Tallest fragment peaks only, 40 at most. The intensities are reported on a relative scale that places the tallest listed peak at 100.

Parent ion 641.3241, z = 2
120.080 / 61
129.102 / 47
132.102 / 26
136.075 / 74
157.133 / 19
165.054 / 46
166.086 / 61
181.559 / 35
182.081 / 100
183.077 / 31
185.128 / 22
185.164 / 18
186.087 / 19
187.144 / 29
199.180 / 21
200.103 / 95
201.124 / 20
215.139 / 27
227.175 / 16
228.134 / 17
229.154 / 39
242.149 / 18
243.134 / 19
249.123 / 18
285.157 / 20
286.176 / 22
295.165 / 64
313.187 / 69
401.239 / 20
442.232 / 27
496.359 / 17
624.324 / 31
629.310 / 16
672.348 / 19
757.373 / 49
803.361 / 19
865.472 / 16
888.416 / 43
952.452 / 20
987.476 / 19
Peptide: LAQELSDMVIY
How sure: 99%
PTMs: none; Chemical formula: C57H92N12O19S; Theoretical neutral mass: 1280.6322 Da; Error: +1.1 ppm; Share of listed intensity explained: 36%; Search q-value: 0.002; Protein's organism: Homo sapiens; Precursor neutral mass: 1280.634 Da
Peaks accounted for: 136.075 = Y immonium, 157.133 = a(2), 182.081 = y(1), 185.128 = b(2), 295.165 = y(2), 313.187 = b(3), 442.232 = b(4), 757.373 = b(7), 888.416 = b(8), 987.476 = b(9)

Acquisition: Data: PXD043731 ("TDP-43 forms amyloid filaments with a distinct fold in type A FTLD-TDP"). Organism: Homo sapiens. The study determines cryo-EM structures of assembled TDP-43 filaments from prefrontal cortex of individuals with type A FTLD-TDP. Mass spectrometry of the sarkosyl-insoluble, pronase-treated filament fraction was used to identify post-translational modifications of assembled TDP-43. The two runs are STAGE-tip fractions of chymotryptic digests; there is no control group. The peptides result from digestion with chymotrypsin. Spectra were acquired by HCD fragmentation; the instrument was Orbitrap Eclipse.